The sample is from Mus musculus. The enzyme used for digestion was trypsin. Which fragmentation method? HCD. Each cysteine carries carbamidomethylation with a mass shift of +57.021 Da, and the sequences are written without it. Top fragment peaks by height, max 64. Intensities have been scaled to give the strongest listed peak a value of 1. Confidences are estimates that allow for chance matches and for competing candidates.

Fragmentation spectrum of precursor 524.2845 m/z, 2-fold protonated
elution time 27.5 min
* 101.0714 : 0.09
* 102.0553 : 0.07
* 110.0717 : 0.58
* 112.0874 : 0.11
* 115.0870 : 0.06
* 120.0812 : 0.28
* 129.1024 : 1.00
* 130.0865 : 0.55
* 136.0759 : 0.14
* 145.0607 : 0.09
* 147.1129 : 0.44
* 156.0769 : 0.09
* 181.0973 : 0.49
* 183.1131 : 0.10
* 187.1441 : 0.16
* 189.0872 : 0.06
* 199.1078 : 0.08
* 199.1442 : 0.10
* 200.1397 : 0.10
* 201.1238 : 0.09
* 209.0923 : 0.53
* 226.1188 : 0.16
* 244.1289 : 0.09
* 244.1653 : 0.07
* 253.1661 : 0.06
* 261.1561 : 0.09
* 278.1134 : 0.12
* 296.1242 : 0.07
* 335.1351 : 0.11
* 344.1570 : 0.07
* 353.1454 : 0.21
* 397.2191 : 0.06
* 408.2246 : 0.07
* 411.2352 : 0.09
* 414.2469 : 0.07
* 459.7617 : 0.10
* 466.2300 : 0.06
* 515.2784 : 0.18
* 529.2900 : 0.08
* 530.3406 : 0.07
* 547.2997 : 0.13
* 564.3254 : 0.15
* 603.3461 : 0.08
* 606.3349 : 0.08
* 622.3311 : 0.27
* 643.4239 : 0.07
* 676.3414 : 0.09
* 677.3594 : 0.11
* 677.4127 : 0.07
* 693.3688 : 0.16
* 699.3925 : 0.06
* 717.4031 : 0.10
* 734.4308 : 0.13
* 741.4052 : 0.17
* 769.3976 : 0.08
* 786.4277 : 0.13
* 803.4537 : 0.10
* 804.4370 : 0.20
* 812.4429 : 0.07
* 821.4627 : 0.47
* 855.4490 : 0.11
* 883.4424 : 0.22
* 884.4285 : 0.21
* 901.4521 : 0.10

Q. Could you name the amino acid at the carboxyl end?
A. K, that is, lysine.

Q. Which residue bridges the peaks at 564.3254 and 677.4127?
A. Difference 113.0873, in line with leucine or isoleucine (L/I) (residue mass 113.0841).

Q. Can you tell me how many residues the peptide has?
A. Residues: 9.

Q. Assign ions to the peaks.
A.
y1 147.11
y2 261.16
y3 408.22
y4 564.33
y5 677.41
y6 734.43
y7 821.46
y7^2+ 411.24
y8^2+ 459.76
b8 901.45
y1-18 129.10
y1-17 130.09
y2-17 244.13
y4-17 547.30
y6-17 717.40
y7-18 803.45
y7-17 804.44
b2-18 209.09
b3-18 296.12
b4-18 353.15
b5-18 466.23
b6-18 622.33
b7-18 769.40
b8-18 883.44
b8-17 884.43
a1 102.06
a2 199.11
precursor-18^2+ 515.28
internal-SG 145.06
internal-SGLR 414.25
imm R-17 112.09
imm F 120.08

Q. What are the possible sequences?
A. EPSGLRFNK - high

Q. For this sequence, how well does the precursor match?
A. Calculation gives m/z 524.2827, hence an error of +3.4 ppm.

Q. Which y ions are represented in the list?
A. y1, y2, y3, y4, y5, y6, y7 and y8.